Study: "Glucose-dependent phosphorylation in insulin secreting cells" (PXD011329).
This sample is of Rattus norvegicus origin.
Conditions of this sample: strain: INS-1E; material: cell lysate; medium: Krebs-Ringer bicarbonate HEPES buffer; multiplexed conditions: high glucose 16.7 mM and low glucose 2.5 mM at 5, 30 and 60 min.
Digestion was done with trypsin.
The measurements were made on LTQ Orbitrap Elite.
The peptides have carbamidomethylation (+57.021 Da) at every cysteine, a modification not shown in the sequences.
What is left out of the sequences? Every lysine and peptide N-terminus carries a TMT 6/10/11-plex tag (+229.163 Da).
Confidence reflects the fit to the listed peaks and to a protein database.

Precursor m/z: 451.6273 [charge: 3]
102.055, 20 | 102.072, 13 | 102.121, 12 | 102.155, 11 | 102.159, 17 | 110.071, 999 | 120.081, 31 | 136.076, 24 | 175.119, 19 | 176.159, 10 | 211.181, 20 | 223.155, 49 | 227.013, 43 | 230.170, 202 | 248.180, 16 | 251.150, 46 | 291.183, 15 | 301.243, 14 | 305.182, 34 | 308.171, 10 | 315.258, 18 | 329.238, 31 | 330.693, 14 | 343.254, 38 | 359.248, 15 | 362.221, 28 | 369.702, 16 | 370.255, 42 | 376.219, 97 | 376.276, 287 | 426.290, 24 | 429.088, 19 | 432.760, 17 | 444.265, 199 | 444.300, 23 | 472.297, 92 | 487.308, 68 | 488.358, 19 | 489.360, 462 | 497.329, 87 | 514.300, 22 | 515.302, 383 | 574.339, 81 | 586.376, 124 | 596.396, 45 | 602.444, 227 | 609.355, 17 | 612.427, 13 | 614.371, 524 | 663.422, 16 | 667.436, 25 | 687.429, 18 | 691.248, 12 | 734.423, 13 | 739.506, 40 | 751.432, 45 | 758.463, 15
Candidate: VDAVHLLK, probability 99%
Modified residues: only the fixed ones
Precursor error: +0.6 ppm
Matched intensity: 80%
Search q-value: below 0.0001
Source protein: RNA-binding protein 12 (Rbm12, A0A9K3Y8G9)
Measured neutral mass: 1351.860 Da
Stretches of unproven order: none
Marked peaks: 110.071 (immonium H), 223.155 (int(HL-CO)), 230.170 (tag ion), 251.150 (int(HL)), 301.243 (a1+), 308.171 (int(AVH)), 329.238 (b1+), 359.248 (y1-NH3+), 370.255 (y4++), 376.219 (b5++), 376.276 (y1+), 432.760 (b6++), 444.265 (b2+), 487.308 (a3+), 489.360 (y2+), 515.302 (b3+), 586.376 (a4+), 602.444 (y3+), 614.371 (b4+), 739.506 (y4+), 751.432 (b5+)